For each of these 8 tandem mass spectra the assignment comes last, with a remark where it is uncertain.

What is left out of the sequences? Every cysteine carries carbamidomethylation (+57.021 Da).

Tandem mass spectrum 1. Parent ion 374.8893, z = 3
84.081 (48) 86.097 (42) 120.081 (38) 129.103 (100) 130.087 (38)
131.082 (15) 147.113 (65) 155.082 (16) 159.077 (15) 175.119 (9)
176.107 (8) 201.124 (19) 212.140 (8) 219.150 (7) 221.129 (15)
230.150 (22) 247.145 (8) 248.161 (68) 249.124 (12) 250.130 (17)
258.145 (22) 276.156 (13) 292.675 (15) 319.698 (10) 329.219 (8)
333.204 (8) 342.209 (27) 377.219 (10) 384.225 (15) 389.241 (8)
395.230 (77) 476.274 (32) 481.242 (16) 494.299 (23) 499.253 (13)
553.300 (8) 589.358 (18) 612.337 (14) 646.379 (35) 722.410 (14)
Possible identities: unidentified

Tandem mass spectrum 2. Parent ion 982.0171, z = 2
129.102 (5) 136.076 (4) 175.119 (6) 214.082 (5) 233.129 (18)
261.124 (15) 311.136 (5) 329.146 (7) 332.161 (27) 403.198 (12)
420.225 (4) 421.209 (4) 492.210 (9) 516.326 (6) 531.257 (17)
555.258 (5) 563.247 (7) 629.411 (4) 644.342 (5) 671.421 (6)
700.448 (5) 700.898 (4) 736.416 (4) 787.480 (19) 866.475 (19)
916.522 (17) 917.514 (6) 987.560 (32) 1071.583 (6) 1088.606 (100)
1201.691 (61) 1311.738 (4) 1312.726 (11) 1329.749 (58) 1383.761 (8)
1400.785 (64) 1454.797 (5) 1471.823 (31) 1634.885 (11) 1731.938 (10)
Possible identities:
1) [Acetyl]-STPYAAQITAESALNKVR via the M+1 peak: very high, 99%
Share of listed intensity explained: 91%
Marked peaks:
129.102 (5)(unknown) 136.076 (4)(immonium Y) 175.119 (6)(y1) 214.082 (5)(unknown) 233.129 (18)(internal-PY-CO)
261.124 (15)(internal-PY) 311.136 (5)(unknown) 329.146 (7)(unknown) 332.161 (27)(internal-PYA) 403.198 (12)(internal-PYAA)
420.225 (4)(unknown) 421.209 (4)(unknown) 492.210 (9)(unknown) 516.326 (6)(y4) 531.257 (17)(internal-PYAAQ)
555.258 (5)(unknown) 563.247 (7)(unknown) 629.411 (4)(y5) 644.342 (5)(internal-PYAAQI) 671.421 (6)(unknown)
700.448 (5)(y6) 700.898 (4)(y13^2+) 736.416 (4)(y14^2+) 787.480 (19)(y7) 866.475 (19)(y16^2+)
916.522 (17)(y8) 917.514 (6)(y8 13C) 987.560 (32)(y9) 1071.583 (6)(y10-NH3) 1088.606 (100)(y10)
1201.691 (61)(y11) 1311.738 (4)(y12-H2O) 1312.726 (11)(y12-NH3) 1329.749 (58)(y12) 1383.761 (8)(y13-NH3)
1400.785 (64)(y13) 1454.797 (5)(y14-NH3) 1471.823 (31)(y14) 1634.885 (11)(y15) 1731.938 (10)(y16)

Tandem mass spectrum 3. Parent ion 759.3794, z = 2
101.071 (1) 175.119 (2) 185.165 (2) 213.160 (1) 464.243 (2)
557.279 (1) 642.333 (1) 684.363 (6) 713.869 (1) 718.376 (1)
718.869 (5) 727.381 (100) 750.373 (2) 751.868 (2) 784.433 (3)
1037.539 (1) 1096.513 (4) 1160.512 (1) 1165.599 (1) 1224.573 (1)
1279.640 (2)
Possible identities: not identified

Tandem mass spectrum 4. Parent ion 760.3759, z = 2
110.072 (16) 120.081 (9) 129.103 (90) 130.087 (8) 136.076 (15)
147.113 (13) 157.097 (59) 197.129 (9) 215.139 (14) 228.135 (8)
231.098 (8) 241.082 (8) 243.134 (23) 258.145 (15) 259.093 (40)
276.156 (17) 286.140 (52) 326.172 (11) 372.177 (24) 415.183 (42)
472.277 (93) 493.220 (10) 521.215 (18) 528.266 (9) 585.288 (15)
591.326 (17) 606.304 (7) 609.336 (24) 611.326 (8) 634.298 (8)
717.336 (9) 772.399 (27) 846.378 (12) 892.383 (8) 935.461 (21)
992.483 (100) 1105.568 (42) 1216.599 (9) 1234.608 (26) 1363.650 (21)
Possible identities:
1) [Acetyl]-IEELGYYHPVEK via the M+1 peak: high, 90%
Share of listed intensity explained: 73%
Marked peaks:
110.072 (16)(immonium H) 120.081 (9)(unknown) 129.103 (90)(y1-H2O) 130.087 (8)(y1-NH3) 136.076 (15)(immonium Y)
147.113 (13)(y1) 157.097 (59)(unknown) 197.129 (9)(internal-PV) 215.139 (14)(internal-EL-CO) 228.135 (8)(unknown)
231.098 (8)(internal-EE-CO) 241.082 (8)(internal-EE-H2O) 243.134 (23)(internal-EL) 258.145 (15)(y2-H2O) 259.093 (40)(internal-EE)
276.156 (17)(y2) 286.140 (52)(unknown) 326.172 (11)(internal-PVE) 372.177 (24)(internal-EEL) 415.183 (42)(unknown)
472.277 (93)(y4) 493.220 (10)(unknown) 521.215 (18)(internal-GYYH) 528.266 (9)(unknown) 585.288 (15)(unknown)
591.326 (17)(y5-H2O) 606.304 (7)(unknown) 609.336 (24)(y5) 611.326 (8)(unknown) 634.298 (8)(unknown)
717.336 (9)(unknown) 772.399 (27)(y6) 846.378 (12)(unknown) 892.383 (8)(unknown) 935.461 (21)(y7)
992.483 (100)(y8) 1105.568 (42)(y9) 1216.599 (9)(y10-H2O) 1234.608 (26)(y10) 1363.650 (21)(y11)

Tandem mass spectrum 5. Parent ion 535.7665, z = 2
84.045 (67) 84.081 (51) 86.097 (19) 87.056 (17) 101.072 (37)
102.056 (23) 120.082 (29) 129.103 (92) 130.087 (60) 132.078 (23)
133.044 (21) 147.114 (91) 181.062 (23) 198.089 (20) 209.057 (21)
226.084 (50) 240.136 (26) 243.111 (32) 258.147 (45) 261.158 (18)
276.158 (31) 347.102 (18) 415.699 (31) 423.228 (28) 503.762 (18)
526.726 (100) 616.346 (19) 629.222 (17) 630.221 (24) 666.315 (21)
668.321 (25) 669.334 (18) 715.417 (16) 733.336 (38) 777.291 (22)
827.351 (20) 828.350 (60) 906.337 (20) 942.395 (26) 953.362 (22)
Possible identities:
1) KEKT[Phospho]LNEK via the M+1 peak: high, 85%
2) another sequence or form: very low, 15%
Share of listed intensity explained: 39%
Marked peaks:
84.045 (67)(immonium E-H2O) 84.081 (51)(immonium K-NH3) 86.097 (19)(immonium L/I) 87.056 (17)(immonium N) 101.072 (37)(unknown)
102.056 (23)(immonium E) 120.082 (29)(unknown) 129.103 (92)(y1-H2O) 130.087 (60)(y1-NH3) 132.078 (23)(unknown)
133.044 (21)(unknown) 147.114 (91)(y1) 181.062 (23)(unknown) 198.089 (20)(unknown) 209.057 (21)(unknown)
226.084 (50)(unknown) 240.136 (26)(b2-H2O) 243.111 (32)(unknown) 258.147 (45)(b2) 261.158 (18)(unknown)
276.158 (31)(y2) 347.102 (18)(unknown) 415.699 (31)(unknown) 423.228 (28)(unknown) 503.762 (18)(unknown)
526.726 (100)(unknown) 616.346 (19)(unknown) 629.222 (17)(unknown) 630.221 (24)(unknown) 666.315 (21)(unknown)
668.321 (25)(unknown) 669.334 (18)(unknown) 715.417 (16)(unknown) 733.336 (38)(unknown) 777.291 (22)(unknown)
827.351 (20)(unknown) 828.350 (60)(unknown) 906.337 (20)(unknown) 942.395 (26)(unknown) 953.362 (22)(unknown)

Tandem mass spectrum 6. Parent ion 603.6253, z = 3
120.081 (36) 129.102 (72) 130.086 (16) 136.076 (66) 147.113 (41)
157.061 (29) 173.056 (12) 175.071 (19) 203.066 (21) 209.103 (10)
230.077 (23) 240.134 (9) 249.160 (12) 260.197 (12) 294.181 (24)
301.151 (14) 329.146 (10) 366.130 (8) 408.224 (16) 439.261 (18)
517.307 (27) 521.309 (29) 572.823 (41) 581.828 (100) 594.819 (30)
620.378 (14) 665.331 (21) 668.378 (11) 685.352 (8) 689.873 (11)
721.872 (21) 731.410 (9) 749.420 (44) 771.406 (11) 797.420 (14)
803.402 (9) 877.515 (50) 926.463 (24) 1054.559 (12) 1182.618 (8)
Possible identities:
1) SDYLM[Oxidation]QKEEFFNIK via the M+1 peak: very high, 99%
Share of listed intensity explained: 48%
Marked peaks:
120.081 (36)(immonium F) 129.102 (72)(y1-H2O) 130.086 (16)(y1-NH3) 136.076 (66)(immonium Y) 147.113 (41)(y1)
157.061 (29)(unknown) 173.056 (12)(unknown) 175.071 (19)(a2) 203.066 (21)(b2) 209.103 (10)(unknown)
230.077 (23)(unknown) 240.134 (9)(unknown) 249.160 (12)(unknown) 260.197 (12)(y2) 294.181 (24)(unknown)
301.151 (14)(unknown) 329.146 (10)(unknown) 366.130 (8)(b3) 408.224 (16)(unknown) 439.261 (18)(unknown)
517.307 (27)(unknown) 521.309 (29)(y4) 572.823 (41)(unknown) 581.828 (100)(unknown) 594.819 (30)(unknown)
620.378 (14)(unknown) 665.331 (21)(y10^2+) 668.378 (11)(y5) 685.352 (8)(unknown) 689.873 (11)(y11-CH4SO^2+)
721.872 (21)(y11^2+) 731.410 (9)(unknown) 749.420 (44)(unknown) 771.406 (11)(y12-CH4SO^2+) 797.420 (14)(y6)
803.402 (9)(y12^2+) 877.515 (50)(unknown) 926.463 (24)(y7) 1054.559 (12)(y8) 1182.618 (8)(y9)

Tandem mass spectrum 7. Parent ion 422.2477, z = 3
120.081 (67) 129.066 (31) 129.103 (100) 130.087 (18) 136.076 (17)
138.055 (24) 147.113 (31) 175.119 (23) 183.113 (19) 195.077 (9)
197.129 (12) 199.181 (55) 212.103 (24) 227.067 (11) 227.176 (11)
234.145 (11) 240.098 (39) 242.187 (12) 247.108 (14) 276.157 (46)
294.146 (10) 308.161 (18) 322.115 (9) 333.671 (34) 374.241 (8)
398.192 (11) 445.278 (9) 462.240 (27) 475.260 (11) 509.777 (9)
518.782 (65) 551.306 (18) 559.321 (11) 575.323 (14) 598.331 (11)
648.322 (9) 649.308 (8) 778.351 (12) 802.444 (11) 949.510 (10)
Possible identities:
1) LILKEN[Deamidated]GYRR via the M+2 peak: very high, 99%
Share of listed intensity explained: 39%
Marked peaks:
120.081 (67)(unknown) 129.066 (31)(unknown) 129.103 (100)(unknown) 130.087 (18)(unknown) 136.076 (17)(immonium Y)
138.055 (24)(unknown) 147.113 (31)(unknown) 175.119 (23)(y1) 183.113 (19)(unknown) 195.077 (9)(unknown)
197.129 (12)(unknown) 199.181 (55)(a2) 212.103 (24)(unknown) 227.067 (11)(unknown) 227.176 (11)(b2)
234.145 (11)(unknown) 240.098 (39)(unknown) 242.187 (12)(unknown) 247.108 (14)(unknown) 276.157 (46)(y4^2+)
294.146 (10)(unknown) 308.161 (18)(unknown) 322.115 (9)(unknown) 333.671 (34)(y5^2+) 374.241 (8)(unknown)
398.192 (11)(y6^2+) 445.278 (9)(unknown) 462.240 (27)(y7^2+) 475.260 (11)(unknown) 509.777 (9)(y8-H2O^2+)
518.782 (65)(y8^2+) 551.306 (18)(y4) 559.321 (11)(unknown) 575.323 (14)(y9^2+) 598.331 (11)(unknown)
648.322 (9)(unknown) 649.308 (8)(y5-NH3) 778.351 (12)(y6-NH3) 802.444 (11)(unknown) 949.510 (10)(unknown)

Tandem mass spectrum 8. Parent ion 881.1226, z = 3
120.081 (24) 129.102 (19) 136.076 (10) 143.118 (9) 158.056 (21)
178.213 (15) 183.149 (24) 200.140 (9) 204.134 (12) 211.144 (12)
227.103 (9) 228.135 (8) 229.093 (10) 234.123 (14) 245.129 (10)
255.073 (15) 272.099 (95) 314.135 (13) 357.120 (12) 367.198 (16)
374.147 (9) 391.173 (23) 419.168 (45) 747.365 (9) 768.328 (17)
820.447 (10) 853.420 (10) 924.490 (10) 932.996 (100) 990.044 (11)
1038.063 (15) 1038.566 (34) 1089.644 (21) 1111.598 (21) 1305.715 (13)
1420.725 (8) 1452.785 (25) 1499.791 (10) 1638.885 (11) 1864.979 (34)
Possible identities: unidentified

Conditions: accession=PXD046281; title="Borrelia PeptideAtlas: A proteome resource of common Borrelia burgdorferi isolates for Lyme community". Sample species: Borreliella burgdorferi.